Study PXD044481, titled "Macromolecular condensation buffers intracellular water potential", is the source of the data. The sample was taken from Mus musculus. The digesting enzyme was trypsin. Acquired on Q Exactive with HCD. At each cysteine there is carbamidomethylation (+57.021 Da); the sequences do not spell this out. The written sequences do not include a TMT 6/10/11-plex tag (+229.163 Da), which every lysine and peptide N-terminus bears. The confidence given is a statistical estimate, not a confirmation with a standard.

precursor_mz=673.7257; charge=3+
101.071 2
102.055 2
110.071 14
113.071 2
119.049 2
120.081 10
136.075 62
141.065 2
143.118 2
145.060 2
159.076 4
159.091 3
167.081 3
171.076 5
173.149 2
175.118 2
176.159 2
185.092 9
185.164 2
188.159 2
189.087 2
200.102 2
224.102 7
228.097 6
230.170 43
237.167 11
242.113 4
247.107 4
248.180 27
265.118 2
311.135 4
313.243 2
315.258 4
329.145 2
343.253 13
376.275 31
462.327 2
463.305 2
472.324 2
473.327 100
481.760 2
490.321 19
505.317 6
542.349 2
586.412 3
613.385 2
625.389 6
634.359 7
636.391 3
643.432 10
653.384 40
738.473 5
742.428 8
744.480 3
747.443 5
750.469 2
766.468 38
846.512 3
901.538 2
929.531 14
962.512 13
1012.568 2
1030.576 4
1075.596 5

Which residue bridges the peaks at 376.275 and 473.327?
The gap amounts to 97.052; the matching residue is proline (P) at residue mass 97.053.

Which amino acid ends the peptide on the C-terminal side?
The residue is lysine (K).

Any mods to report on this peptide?
No, nothing to report.

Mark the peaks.
376.28 → y1
473.33 → y2
237.17 → y2++
586.41 → y3
643.43 → y4
744.48 → y5
343.25 → b1
490.32 → b2
653.38 → b3
766.47 → b4
929.53 → b5
1030.58 → b6
1012.57 → b6-H2O
315.26 → a1
462.33 → a2
625.39 → a3
738.47 → a4
901.54 → a5
141.07 → GT-H2O internal
145.06 → SG internal
159.08 → GT internal
171.08 → TS-H2O internal
189.09 → TS internal
247.11 → YT-H2O internal
265.12 → YT internal
120.08 → imm(F)
136.08 → imm(Y)
230.17 → intact tag

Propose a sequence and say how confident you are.
LFYIYTSGTTGLPK
Confidence: almost certain, 99%

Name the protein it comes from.
Long-chain fatty acid transport protein 1 (Slc27a1, Q60714), residues 244 to 257; number of other genes with the same peptide: 1.